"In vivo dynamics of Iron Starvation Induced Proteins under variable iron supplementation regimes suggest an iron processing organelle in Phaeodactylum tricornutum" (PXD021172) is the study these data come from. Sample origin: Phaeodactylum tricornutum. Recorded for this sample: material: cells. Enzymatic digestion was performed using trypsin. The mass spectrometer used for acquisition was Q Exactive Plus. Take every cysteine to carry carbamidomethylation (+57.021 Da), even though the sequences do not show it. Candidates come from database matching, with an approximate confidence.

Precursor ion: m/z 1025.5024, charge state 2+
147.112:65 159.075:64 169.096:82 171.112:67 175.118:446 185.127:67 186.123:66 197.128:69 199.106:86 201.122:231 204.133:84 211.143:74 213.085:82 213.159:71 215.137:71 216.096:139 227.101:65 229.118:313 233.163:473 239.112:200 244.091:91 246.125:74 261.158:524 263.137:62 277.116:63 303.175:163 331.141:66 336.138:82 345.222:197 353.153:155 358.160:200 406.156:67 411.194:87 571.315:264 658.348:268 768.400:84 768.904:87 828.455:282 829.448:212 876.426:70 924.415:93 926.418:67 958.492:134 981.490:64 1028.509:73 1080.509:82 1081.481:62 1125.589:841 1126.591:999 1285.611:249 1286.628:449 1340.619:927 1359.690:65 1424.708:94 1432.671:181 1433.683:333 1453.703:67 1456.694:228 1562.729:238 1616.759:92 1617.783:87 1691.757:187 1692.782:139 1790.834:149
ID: FIVEEFCPAEGISPEGLR (prob. 99%)
Modified residues: only the fixed ones
Chemical formula: C92H140N22O29S
Theoretical neutral mass: 2048.9877 Da
Explained intensity: 42%
Bonds covered: 9 of 17
Order not fixed by the main ion series: F1-I2, V3-E5, P8-E10, G11-I12, P14-E15, G16-L17
Annotated peaks:
y1	175.118
a2	233.163
b2	261.158
y3	345.222
int. VEE	358.160
int. EEF	406.156
y5	571.315
y6	658.348
y8	828.455
y11	1125.589
y11 isotope	1126.591
y12	1285.611
y13	1432.671